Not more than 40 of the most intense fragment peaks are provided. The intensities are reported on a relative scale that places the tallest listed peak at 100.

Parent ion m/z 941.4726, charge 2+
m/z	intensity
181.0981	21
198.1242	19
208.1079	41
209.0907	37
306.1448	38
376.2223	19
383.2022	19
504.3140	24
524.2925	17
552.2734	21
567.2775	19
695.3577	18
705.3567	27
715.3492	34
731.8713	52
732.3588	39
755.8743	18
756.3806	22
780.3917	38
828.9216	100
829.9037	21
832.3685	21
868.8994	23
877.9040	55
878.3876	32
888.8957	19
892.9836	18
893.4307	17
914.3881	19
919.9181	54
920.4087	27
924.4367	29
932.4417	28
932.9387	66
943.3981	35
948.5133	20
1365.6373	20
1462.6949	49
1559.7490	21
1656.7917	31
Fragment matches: 376.2223 y3 +KTQ | 504.3140 y4 +K | 1462.6949 y12 | 731.8713 y12^2 | 1559.7490 y13 +P | 780.3917 y13^2 | 828.9216 y14^2 +P | 208.1079 b2-H2O | 209.0907 b2-NH3 | 306.1448 b3-NH3 | 198.1242 a2 | 567.2775 internal PPEDK | 715.3492 internal PPPPYY
Best hit: QPPPPPYYPPEDKKTQ
Conf.: 0.90
Close rivals: none close
Molecular formula: C88H128N20O26; Share of listed intensity explained: 40%; Bond coverage: 5 of 15; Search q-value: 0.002; Organism: Homo sapiens; Residues the ladder does not order: Q1-P2, P5-D12, K14-Q16

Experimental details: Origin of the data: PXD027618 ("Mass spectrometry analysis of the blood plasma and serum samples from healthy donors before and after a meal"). The sample under study is from Homo sapiens. Experimental condition: material: blood serum; clinical group: healthy; extract: endogenous peptides (below 10 kDa ultrafiltrate, C18 desalted). The spectra come from peptides that were not subjected to protease digestion. Analysis was carried out on Q Exactive HF.